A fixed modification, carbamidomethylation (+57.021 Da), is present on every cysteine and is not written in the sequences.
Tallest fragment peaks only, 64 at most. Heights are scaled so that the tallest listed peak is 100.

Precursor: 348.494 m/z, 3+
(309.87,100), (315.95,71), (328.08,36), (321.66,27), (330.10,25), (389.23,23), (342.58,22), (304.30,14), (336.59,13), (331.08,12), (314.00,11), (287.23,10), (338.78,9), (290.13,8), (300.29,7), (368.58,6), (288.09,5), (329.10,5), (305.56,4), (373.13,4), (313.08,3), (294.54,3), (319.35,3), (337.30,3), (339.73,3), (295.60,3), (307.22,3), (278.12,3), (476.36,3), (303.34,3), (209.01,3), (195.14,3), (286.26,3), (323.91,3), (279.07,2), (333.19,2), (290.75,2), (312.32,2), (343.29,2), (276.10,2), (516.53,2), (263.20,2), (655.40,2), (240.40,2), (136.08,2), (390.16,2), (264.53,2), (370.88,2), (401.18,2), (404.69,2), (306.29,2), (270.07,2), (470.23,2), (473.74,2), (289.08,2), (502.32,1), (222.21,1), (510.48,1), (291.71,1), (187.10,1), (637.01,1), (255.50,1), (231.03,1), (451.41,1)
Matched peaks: 290.13 y2, 389.23 y3, 476.36 y4, 304.30 b2, 328.08 b5^2, 321.66 y6-H3PO4^2, 286.26 b2-H2O, 373.13 b3-H3PO4, 287.23 y5^2 or b2-NH3, 315.95 p-H3PO4^3, 342.58 p-H2O^3, 390.16 y3 13C
Hits:
1) RFS[Phospho]PSVDR	95%
Modified residues: phosphorylation on S3 | Theoretical neutral mass: 1042.4597 Da | Intensity explained: 44% | Cleavages seen: 4 of 7 | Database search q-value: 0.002 | Residues the ladder does not order: R1-F2, S3-P4, D7-R8

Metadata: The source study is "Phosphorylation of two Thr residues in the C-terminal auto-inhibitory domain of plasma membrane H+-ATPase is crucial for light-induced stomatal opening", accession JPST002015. organism=Arabidopsis thaliana. Recorded for this sample: material: guard cell protoplasts; extract: phosphopeptides (HAMMOC enrichment). Protein digestion was performed with trypsin. For these measurements the instrument was LTQ Orbitrap. Expect fragment mass errors of up to 0.5 m/z.